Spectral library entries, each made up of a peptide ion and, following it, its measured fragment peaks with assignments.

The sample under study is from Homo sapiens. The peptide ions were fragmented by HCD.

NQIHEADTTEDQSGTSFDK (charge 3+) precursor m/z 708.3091
741.3397(100) "y7", 136.0752(72), 654.3098(71) "y6", 243.1087(65) "b2", 129.1025(63) "y1-H2O", 262.1397(62) "y2", 102.0552(52) "Imm-E", 808.3528(52) "b7", 984.4117(43) "y9", 226.0816(42) "b2-NH3"
496.2380(40) "y4", 132.0762(39), 147.1126(36) "y1", 101.0714(35) "Imm-Q", 852.3609(34) "y8-NH3", 409.2082(33) "y3", 891.3937(31) "b8-H2O", 244.0922(29) "int(DQ)", 227.0654(18) "int(ED-H2O)", 974.4247(18)
203.1022(18) "int(TT)", 909.4033(18) "b8", 130.0864(18) "y1-NH3", 110.0715(18) "Imm-H", 693.3284(17) "b6", 330.1449(17), 356.1938(17) "b3", 1113.4490(16) "y10", 493.2492(16) "b4", 231.0977(15) "int(TE)"
185.0928(14) "int(TT-H2O)", 992.4252(14) "b9-H2O", 199.0722(14) "int(DT-H2O)", 133.0605(14), 869.3881(13) "y8", 622.2902(13) "b5", 453.1730(13) "int(HEAD)", 694.3206(13), 175.1193(13), 445.1916(12)
597.2887(12) "y5", 2020.5989(12), 129.0652(12), 120.0805(11) "Imm-F", 217.0809(11) "int(DT)", 1990.0969(11), 167.0814(11), 1656.0219(11), 594.2980(10) "a5", 346.1236(10) "int(TED)"
536.2589(10), 267.1058(10) "int(HE)", 227.1028(10), 315.1281(10), 338.1437(9) "int(HEA)", 245.0774(9) "int(ED)", 209.0547(9), 187.0703(9) "int(AD)", 234.7157(8), 343.5329(8)
219.0996(8), 113.0713(8)
Confidence in the match: 99%